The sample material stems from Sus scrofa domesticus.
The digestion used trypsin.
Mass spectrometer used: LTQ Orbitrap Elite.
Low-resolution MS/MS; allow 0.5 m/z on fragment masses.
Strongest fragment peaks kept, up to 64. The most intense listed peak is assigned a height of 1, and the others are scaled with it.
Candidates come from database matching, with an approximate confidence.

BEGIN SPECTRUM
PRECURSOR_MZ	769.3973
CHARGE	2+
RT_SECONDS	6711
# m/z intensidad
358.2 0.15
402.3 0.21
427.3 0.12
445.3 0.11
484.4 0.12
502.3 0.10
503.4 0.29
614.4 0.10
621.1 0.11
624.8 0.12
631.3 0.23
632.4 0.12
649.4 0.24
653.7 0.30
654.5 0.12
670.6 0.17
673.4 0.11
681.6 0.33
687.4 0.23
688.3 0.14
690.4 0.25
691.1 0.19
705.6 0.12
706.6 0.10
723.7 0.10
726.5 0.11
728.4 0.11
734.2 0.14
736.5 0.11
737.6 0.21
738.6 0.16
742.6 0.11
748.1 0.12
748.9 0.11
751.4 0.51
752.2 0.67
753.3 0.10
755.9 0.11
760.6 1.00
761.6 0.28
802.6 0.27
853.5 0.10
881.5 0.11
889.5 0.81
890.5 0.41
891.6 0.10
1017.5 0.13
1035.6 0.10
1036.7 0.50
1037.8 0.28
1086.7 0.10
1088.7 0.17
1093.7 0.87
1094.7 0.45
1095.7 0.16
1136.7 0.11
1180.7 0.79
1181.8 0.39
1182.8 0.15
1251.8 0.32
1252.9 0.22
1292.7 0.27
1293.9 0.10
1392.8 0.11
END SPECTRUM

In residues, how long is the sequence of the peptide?
Residues: 16.

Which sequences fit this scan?
ASQASGFSDALTGVVK (prob. 99%)

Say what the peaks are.
402.3 -> y4; 503.4 -> y5; 687.4 -> y7; 802.6 -> y8; 889.5 -> y9; 1036.7 -> y10; 1093.7 -> y11; 1180.7 -> y12; 1251.8 -> y13; 734.2 -> y15^2; 358.2 -> b4; 445.3 -> b5; 502.3 -> b6; 649.4 -> b7; 736.5 -> b8; 1035.6 -> b11; 1136.7 -> b12; 1292.7 -> b14; 681.6 -> y14-H2O^2; 427.3 -> b5-H2O; 631.3 -> b7-H2O; 1017.5 -> b11-H2O; 760.6 -> parent-H2O^2; 890.5 -> y9 isotope; 1037.8 -> y10 isotope; 1094.7 -> y11 isotope; 1181.8 -> y12 isotope; 1252.9 -> y13 isotope; 1293.9 -> b14 isotope